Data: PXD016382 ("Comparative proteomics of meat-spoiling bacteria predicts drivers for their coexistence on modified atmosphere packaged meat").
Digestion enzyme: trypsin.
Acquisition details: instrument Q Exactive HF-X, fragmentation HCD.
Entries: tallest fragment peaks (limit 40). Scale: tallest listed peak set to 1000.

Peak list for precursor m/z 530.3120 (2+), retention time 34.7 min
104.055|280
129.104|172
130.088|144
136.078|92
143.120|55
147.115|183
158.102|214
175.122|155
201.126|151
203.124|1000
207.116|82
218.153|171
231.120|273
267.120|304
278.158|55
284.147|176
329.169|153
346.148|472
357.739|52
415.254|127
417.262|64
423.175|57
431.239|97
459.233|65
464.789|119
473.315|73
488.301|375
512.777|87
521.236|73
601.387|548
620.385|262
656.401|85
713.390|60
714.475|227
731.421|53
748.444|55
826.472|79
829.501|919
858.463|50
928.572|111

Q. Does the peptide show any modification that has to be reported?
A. Nope.

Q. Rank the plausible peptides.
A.
1) MVDIIANKR | 99%

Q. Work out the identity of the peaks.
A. 175.122 = y1, 417.262 = y3, 488.301 = y4, 601.387 = y5, 714.475 = y6, 357.739 = y6(2+), 829.501 = y7, 415.254 = y7(2+), 928.572 = y8, 464.789 = y8(2+), 231.120 = b2, 346.148 = b3, 459.233 = b4, 203.124 = a2, 431.239 = a4, 104.055 = M immonium

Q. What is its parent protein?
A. Pyrimidine-nucleoside phosphorylase (pdp, A0A2X0QIN5, Brochothrix thermosphacta), residues 3 to 11; it is shared, with other genes numbering 1.

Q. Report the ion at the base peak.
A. The signal at m/z 203.124 corresponds to a2, namely the first 2 residues (MV), charge 1+, minus CO.

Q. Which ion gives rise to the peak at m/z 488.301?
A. Ion y4 is the peak at m/z 488.301: the last 4 residues (ANKR), charge 1+.

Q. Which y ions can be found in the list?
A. y1, y3, y4, y5, y6, y7 and y8.